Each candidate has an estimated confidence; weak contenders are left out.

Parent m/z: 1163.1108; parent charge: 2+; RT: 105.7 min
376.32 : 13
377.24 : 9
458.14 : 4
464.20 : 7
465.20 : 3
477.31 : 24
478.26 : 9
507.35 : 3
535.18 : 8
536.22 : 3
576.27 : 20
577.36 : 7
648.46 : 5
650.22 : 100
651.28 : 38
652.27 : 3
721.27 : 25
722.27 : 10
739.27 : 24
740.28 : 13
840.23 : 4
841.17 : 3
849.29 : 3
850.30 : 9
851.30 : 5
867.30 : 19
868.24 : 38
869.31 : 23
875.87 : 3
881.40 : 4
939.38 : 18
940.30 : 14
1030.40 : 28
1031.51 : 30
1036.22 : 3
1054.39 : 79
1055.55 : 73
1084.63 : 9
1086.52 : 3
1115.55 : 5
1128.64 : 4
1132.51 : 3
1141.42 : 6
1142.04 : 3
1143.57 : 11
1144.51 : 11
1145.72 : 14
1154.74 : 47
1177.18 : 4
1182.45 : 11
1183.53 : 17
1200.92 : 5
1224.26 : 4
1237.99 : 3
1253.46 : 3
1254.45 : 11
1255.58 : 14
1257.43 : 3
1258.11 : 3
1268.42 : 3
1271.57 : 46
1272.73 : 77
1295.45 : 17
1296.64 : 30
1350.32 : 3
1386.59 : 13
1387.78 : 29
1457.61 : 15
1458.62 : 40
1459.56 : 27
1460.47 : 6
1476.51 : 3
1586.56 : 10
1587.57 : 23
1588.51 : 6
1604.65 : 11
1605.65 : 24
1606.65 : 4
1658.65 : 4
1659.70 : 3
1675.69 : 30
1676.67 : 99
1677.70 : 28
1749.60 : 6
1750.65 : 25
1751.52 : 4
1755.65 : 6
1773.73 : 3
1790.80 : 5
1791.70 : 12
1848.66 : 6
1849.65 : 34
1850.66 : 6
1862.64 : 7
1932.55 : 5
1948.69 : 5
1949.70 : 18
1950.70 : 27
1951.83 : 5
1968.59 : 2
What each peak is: 376.32 y1; 464.20 b2; 477.31 y2; 478.26 y2+i; 535.18 b3; 536.22 b3+i; 576.27 y3; 577.36 y3+i; 650.22 b4; 651.28 b4+i; 721.27 b5; 739.27 y4; 740.28 y4+i; 840.23 a6; 849.29 y5-H2O; 850.30 b6-H2O; 867.30 y5; 868.24 b6; 869.31 b6+i; 939.38 b7; 1030.40 y6; 1054.39 b8; 1143.57 y7; 1182.45 b9; 1271.57 y8; 1295.45 b10; 1386.59 y9; 1457.61 y10; 1458.62 b11; 1459.56 b11+i; 1586.56 b12; 1604.65 y11; 1658.65 y12-NH3; 1659.70 y12-NH3+i; 1675.69 y12; 1749.60 b13; 1773.73 y13-NH3; 1790.80 y13; 1848.66 b14; 1949.70 b15
Proposed peptide: [TMT6plex]-FSADAFADQLYQYVTK[TMT6plex] (confidence 0.99)
PTMs: a TMT 6/10/11-plex tag on the N-terminus and a TMT 6/10/11-plex tag on K16 | Elemental formula: C103[13C]8H163N21[15N]2O31 | Calculated mass: 2324.2094 Da | Mass error: -1.0 ppm | Backbone bonds with an ion: 14 of 15 | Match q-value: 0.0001 | From protein: Alpha-1,3/1,6-mannosyltransferase ALG2 (Alg2, Q9DBE8) | Location: 398-413 | Taxon: Mus musculus | Order taken from the database: F1-S2

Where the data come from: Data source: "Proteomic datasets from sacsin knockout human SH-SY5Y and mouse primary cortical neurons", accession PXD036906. The sample under study is from Mus musculus. The protein sample was treated with trypsin for digestion. For these spectra the fragmentation method was CID. Fragments were measured at unit resolution, so match them within 0.5 m/z.